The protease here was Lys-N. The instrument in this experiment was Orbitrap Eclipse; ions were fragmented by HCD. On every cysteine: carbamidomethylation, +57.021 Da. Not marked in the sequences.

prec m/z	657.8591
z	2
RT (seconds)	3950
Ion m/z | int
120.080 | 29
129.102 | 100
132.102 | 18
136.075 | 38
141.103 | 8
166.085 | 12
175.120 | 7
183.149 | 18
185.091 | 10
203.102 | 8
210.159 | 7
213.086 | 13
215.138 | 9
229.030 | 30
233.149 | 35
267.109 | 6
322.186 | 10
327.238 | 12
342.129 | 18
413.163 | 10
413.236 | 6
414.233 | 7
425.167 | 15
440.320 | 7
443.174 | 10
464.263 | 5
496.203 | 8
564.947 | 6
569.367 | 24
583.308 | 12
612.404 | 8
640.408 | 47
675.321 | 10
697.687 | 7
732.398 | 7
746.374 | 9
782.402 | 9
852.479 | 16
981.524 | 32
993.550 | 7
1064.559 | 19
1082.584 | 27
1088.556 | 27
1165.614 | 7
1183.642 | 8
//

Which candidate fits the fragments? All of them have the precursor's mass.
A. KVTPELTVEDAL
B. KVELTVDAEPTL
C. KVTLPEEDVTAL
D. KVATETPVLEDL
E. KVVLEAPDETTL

Option E. b and y ion matches: 2 for A, 4 for B, 2 for C, 2 for D and 11 for E.

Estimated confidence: 0.99
Marked peaks: 132.102 [y1], 210.159 [b2-H2O], 215.138 [y2-H2O], 233.149 [y2], 327.238 [b3], 342.129 [int(PDE)], 440.320 [b4], 443.174 [int(PDET)], 569.367 [b5], 583.308 [b11-H2O++], 640.408 [b6], 675.321 [y6], 852.479 [b8], 981.524 [b9], 1064.559 [b10-H2O], 1082.584 [b10], 1165.614 [b11-H2O], 1183.642 [b11]